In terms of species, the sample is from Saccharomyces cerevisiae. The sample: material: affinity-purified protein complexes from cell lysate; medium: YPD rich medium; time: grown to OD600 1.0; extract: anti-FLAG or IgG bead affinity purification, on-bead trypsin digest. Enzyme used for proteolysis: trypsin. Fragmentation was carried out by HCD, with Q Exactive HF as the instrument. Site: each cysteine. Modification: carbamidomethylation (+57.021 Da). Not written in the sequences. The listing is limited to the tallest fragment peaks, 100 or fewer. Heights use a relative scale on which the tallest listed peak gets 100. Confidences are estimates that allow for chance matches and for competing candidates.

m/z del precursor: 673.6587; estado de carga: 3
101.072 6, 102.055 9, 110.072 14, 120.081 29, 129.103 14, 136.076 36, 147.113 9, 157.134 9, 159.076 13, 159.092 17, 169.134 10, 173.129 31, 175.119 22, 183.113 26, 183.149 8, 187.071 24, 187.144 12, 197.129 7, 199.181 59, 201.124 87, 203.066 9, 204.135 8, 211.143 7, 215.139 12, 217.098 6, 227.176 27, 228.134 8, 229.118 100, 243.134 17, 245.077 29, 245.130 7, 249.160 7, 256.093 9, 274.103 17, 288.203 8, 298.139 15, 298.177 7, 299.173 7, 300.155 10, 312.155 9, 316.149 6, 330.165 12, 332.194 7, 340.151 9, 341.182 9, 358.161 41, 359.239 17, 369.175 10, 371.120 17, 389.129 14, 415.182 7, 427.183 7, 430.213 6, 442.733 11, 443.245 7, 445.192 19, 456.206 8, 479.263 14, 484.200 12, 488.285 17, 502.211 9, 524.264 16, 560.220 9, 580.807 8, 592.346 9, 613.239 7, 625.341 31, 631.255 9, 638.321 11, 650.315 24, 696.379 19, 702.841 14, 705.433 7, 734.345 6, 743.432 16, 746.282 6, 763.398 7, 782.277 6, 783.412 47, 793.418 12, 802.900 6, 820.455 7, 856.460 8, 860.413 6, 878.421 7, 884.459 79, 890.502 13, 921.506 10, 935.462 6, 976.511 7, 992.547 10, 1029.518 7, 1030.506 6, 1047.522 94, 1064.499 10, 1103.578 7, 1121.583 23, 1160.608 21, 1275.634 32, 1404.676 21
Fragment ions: 175.119: y1, 288.203: y2, 359.239: y3, 488.285: y4, 625.341: y5, 696.379: y6, 783.412: y7, 884.459: y8, 442.733: y8(2+), 1047.522: y9, 524.264: y9(2+), 1160.608: y10, 580.807: y10(2+), 1275.634: y11, 638.321: y11(2+), 1404.676: y12, 702.841: y12(2+), 802.900: y14(2+), 860.413: y15(2+), 229.118: b2, 300.155: b3, 415.182: b4, 502.211: b5, 1029.518: y9-H2O, 484.200: b5-H2O, 201.124: a2, 159.076: internal SA, 187.071: internal DA, 203.066: internal DS, 215.139: internal LE-CO, 243.134: internal LE, 245.077: internal ED, 256.093: internal ADS-H2O, 274.103: internal ADS, 298.139: internal DSL-H2O, 312.155: internal SLE-H2O, 316.149: internal DSL, 330.165: internal SLE, 340.151: internal LED-H2O, 358.161: internal LED, 389.129: internal DADS, 445.192: internal DSLE, 102.055: imm(E), 110.072: imm(H), 136.076: imm(Y)
Proposed peptide: IDADSLEDIYTSAHEAIR [almost certain, 99%]
Modifications: none; Monoisotopic mass: 2017.9593 Da; Mass error: -2.5 ppm; Explained intensity: 62%; Bond coverage: 16 of 17; Organism: Saccharomyces cerevisiae; Measured neutral mass: 2017.954 Da